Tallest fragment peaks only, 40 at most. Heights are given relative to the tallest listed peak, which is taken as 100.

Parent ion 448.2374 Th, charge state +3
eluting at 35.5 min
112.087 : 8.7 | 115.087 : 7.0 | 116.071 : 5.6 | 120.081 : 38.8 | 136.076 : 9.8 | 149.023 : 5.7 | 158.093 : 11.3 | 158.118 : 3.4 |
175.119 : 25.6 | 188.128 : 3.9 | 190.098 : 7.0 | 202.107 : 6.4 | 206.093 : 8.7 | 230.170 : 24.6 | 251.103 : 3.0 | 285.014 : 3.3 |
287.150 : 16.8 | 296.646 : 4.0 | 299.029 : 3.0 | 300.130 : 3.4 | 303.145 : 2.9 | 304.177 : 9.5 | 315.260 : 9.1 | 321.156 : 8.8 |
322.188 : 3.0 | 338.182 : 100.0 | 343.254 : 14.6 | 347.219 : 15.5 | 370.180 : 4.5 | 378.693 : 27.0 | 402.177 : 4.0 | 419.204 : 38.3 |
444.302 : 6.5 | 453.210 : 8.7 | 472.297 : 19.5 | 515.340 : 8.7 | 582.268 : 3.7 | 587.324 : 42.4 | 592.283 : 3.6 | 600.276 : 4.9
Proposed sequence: [TMT6plex]-LEDFRDYR (secure)
Molecular formula: C57[13C]4H92N15[15N]O18
Theoretical neutral mass: 1341.6880 Da
Intensity explained: 78%
Cleavages seen: 6 of 7
Precursor neutral mass: 1341.690 Da
Order not shown by the fragments: F4-R5
Assigned peaks:
- 338.182: y2
- 587.324: b3
- 120.081: imm. F
- 419.204: int(DFR)
- 378.693: y5^2+
- 175.119: y1
- 230.170: intact tag
- 472.297: b2
- 343.254: b1
- 158.093: y1-NH3
- 136.076: imm. Y
- 304.177: int(FR)
- 315.260: a1
- 321.156: y2-NH3
- 112.087: imm. R-NH3
- 453.210: y3
- 444.302: a2
- 370.180: y5-NH3^2+
- 296.646: y4-NH3^2+
- 582.268: int(FRDY)
- 592.283: y4-NH3

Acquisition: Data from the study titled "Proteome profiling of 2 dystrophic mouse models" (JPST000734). organism=Mus musculus. Digestion enzyme: trypsin. Instrument: Q Exactive; fragmentation: HCD.